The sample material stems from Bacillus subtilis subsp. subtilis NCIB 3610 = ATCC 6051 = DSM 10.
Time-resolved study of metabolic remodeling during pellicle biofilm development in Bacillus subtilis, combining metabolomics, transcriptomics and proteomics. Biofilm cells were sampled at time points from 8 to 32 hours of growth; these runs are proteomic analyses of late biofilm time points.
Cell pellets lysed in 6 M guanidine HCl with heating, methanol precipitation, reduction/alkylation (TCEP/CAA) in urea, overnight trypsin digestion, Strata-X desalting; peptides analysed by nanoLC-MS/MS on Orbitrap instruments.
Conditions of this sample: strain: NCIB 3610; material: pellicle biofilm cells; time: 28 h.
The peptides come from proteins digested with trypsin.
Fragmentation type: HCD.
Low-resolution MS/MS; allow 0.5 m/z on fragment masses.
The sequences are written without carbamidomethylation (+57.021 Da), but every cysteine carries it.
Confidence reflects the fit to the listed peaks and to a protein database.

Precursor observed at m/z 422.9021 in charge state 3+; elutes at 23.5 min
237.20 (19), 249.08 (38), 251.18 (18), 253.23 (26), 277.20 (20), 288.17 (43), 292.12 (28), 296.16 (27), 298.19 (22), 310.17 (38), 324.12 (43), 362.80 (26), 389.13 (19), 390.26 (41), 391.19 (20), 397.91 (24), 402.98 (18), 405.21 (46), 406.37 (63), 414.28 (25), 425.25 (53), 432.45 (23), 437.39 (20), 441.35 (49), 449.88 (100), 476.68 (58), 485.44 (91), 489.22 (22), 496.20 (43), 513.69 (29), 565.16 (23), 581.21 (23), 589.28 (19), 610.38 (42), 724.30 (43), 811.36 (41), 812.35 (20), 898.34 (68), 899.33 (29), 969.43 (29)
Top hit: ALIASSNNAHIR (0.99)
Calculated mass: 1265.6840 Da | Matched intensity: 54% | Cleavages seen: 8 of 11 | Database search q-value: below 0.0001 | Protein's organism: Bacillus subtilis
Ion assignments: 288.17 y(2); 298.19 b(3); 324.12 y(9)+++; 362.80 y(6)++; 406.37 y(7)++; 425.25 y(3); 449.88 y(8)++; 485.44 y(9)++; 496.20 y(4); 589.28 y(11)-H2O++; 610.38 y(5); 724.30 y(6); 811.36 y(7); 812.35 y(7) isotope; 898.34 y(8); 899.33 y(8) isotope; 969.43 y(9)